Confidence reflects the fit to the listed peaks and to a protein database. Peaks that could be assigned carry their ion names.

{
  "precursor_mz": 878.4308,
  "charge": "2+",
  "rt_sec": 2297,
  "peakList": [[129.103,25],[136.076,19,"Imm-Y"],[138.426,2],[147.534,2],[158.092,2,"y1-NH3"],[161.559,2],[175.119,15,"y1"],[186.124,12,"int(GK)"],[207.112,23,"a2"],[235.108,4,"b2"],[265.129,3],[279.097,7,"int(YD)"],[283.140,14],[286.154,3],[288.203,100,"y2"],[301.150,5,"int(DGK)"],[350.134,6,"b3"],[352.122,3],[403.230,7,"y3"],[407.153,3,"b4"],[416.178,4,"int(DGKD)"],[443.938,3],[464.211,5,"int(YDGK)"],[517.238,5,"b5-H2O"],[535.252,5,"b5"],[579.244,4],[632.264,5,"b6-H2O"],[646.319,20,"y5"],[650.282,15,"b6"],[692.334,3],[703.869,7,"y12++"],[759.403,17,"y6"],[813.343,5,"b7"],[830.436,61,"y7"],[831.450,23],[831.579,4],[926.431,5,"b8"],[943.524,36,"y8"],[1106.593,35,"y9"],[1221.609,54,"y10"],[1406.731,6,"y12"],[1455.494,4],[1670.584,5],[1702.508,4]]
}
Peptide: AYDGKDYIALNEDLR
Confidence: 0.70
Runners-up: AYDGKDYLALNEDLR, probability 0.30
The sequence fits with Ile and with Leu.

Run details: The sample originates from Homo sapiens. Spectra were acquired by HCD fragmentation.